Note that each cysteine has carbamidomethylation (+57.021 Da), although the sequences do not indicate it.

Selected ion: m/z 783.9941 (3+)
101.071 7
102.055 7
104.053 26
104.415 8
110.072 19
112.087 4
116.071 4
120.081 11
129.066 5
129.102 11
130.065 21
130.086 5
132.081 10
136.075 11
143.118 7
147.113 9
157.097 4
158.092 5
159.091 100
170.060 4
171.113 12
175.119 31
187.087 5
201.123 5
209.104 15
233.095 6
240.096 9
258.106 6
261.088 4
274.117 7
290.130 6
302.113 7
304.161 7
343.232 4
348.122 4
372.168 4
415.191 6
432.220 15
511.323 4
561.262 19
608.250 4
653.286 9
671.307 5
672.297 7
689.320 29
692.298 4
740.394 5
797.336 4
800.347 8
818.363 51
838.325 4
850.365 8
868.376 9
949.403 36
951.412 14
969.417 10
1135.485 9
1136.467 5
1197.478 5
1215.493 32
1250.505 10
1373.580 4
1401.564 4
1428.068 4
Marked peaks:
- 175.119: y1 +R
- 304.161: y2 +E
- 432.220: y3 +Q
- 561.262: y4 +E
- 689.320: y5 +Q
- 818.363: y6 +E
- 949.403: y7 +M
- 1135.485: y8 +W
- 1250.505: y9 +D
- 171.113: b2 +LG
- 653.286: b6
- 797.336: b8 +GS
- 868.376: b9 +A
- 969.417: b10 +T
- 1215.493: b12 +MD
- 608.250: b12(2+)
- 1401.564: b13 +W
- 158.092: y1-NH3
- 415.191: y3-NH3
- 671.307: y5-H2O
- 672.297: y5-NH3
- 800.347: y6-H2O
- 692.298: b7-H2O
- 850.365: b9-H2O
- 951.412: b10-H2O
- 1197.478: b12-H2O
- 143.118: a2
- 1373.580: a13
- 233.095: int. TM
- 240.096: int. EQ-H2O
- 258.106: int. EQ
- 261.088: int. ME
- 274.117: int. DW-CO
- 302.113: int. DW
- 348.122: int. TMD
- 101.071: immonium Q
- 102.055: immonium E
- 104.053: immonium M
- 110.072: immonium H
- 112.087: immonium R-NH3
- 159.091: immonium W
Possible peptides:
  LGETHDGSATMDWMEQEQER | 99%
Modifications: none
Error: -1.4 ppm
From protein: Elongation factor G 1 (fusA1, Q7WRC7)
Protein positions: 40-59
Species: Bordetella bronchiseptica
Order taken from the database: L1-G2, E3-D6, G7-S8

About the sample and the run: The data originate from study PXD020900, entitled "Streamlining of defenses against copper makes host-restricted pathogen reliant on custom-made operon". Derived from Bordetella bronchiseptica. The study examines how Bordetella species cope with copper excess. Bacteria grown in Stainer-Scholte medium with or without 2 mM CuSO4 were analysed by shotgun proteomics of soluble and insoluble fractions to find copper-induced proteins. Sample details: material: cells; medium: Stainer-Scholte medium. The proteins had been digested by trypsin. The spectra were recorded on Q Exactive.